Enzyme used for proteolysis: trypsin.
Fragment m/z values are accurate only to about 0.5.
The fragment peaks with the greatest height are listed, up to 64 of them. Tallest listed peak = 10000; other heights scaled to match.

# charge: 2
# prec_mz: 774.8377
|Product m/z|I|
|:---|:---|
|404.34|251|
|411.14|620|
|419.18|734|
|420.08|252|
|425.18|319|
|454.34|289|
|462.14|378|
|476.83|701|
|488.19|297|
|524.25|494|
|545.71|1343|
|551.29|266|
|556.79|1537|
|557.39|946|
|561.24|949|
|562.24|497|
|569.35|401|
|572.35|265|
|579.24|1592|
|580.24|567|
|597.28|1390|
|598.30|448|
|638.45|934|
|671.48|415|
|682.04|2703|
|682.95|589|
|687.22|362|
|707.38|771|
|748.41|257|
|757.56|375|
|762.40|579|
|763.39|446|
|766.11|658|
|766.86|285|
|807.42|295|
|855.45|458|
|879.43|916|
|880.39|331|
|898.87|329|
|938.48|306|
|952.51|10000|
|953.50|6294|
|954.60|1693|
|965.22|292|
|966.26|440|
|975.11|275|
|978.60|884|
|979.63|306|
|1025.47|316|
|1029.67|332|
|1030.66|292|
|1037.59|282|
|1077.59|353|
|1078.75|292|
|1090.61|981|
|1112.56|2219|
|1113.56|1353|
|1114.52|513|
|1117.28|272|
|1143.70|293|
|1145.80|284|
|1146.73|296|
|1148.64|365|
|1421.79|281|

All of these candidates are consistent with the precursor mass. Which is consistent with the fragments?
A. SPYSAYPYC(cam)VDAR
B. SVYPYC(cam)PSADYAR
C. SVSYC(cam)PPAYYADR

C, sequence SVSYC(cam)PPAYYADR.

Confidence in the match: confident, 99%
Peak labels:
524.25 → y4
687.22 → y5 +Y
855.45 → y7 +PA
952.51 → y8 +P
476.83 → y8++
1112.56 → y9 +C(cam)
556.79 → y9++
638.45 → y10++ +Y
682.04 → y11++ +S
597.28 → b5
1025.47 → b9
579.24 → b5-H2O
569.35 → a5
580.24 → b5-H2O isotope
598.30 → b5 isotope
953.50 → y8 isotope
1113.56 → y9 isotope